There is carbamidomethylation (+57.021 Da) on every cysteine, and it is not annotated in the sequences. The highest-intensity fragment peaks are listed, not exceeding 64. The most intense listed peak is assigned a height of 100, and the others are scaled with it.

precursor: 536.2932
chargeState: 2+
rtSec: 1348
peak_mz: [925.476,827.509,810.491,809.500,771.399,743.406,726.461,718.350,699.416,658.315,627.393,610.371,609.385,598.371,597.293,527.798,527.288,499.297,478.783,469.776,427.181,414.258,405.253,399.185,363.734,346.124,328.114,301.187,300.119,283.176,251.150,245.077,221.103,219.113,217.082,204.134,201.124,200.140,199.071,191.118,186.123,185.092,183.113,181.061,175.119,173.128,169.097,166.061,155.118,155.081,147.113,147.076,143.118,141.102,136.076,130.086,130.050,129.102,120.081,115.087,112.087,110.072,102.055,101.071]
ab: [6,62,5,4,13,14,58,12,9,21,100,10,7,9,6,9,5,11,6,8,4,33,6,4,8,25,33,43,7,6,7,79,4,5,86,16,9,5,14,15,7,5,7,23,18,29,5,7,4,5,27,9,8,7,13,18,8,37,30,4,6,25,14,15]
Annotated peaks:
147.113 y(1) +K
204.134 y(2) +G
301.187 y(3) +P
627.393 y(6) +GRL
726.461 y(7) +V
363.734 y(7)^2+
827.509 y(8) +T
414.258 y(8)^2+
478.783 y(9)^2+ +E
245.077 b(2) +DE
346.124 b(3) +T
658.315 b(6) +VGR
771.399 b(7) +L
925.476 b(9) +PG
129.102 y(1)-H2O
130.086 y(1)-NH3
186.123 y(2)-H2O
283.176 y(3)-H2O
610.371 y(6)-NH3
809.500 y(8)-H2O
405.253 y(8)-H2O^2+
469.776 y(9)-H2O^2+
328.114 b(3)-H2O
427.181 b(4)-H2O
217.082 a(2)
743.406 a(7)
527.288 precursor-H2O^2+
155.081 internal PG
173.128 internal TV-CO
183.113 internal TV-H2O
201.124 internal TV
102.055 Imm-E
112.087 Imm-R-NH3
Matches: {"DETVGRLPGK": "confident, 99%"}
Molecular formula: C45H78N14O16 | Calculated monoisotopic mass: 1070.5720 Da | Mass error: -0.2 ppm | Bonds covered: 8 of 9 | Protein match: Protein XRP2 (Rp2, Q9EPK2) | Protein positions: 44-53 | Residues whose order the peaks leave open: G5-R6

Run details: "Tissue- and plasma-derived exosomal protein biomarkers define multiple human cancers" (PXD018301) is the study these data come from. Organisms in this study: Homo sapiens and Mus musculus. Recorded for this sample: strain: 4T1 (breast cancer cell line); material: exosomes from cell culture supernatant; extract: sequential ultracentrifugation, tryptic digest. Enzyme used for proteolysis: trypsin. Fragmentation technique: HCD.